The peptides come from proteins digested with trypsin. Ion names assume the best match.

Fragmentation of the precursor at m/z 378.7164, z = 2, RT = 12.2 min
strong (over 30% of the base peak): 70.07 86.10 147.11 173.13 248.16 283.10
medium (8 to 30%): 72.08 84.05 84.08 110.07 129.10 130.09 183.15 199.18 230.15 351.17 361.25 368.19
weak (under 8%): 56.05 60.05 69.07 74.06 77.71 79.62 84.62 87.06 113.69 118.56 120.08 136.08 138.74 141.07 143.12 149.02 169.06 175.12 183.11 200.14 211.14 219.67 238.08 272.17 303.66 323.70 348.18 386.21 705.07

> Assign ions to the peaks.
[(147.11, "y1+ +K"), (248.16, "y2+ +T"), (361.25, "y3+ +I"), (169.06, "b2+ +[Gln->pyro-Glu]-QG"), (283.10, "b3+ +N"), (129.10, "y1-H2O+"), (130.09, "y1-NH3+"), (230.15, "y2-H2O+"), (84.05, "a1+"), (141.07, "a2+"), (74.06, "Imm-T"), (84.08, "Imm-K-NH3"), (86.10, "Imm-L/I"), (87.06, "Imm-N")]

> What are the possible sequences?
1. [Gln->pyro-Glu]-QGNIITK: 99%

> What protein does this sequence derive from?
HtrA (htrA, A0A5P6A7K8, Helicobacter pylori), residues 431 to 437 (shared; other genes: 26).

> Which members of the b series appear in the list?
b2 and b3.

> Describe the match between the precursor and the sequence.
The theoretical value, m/z 378.7162, yields a relative error of +0.7 ppm.

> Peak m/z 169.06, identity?
m/z 169.06 = b2+; the first 2 residues (QG), charge 1+.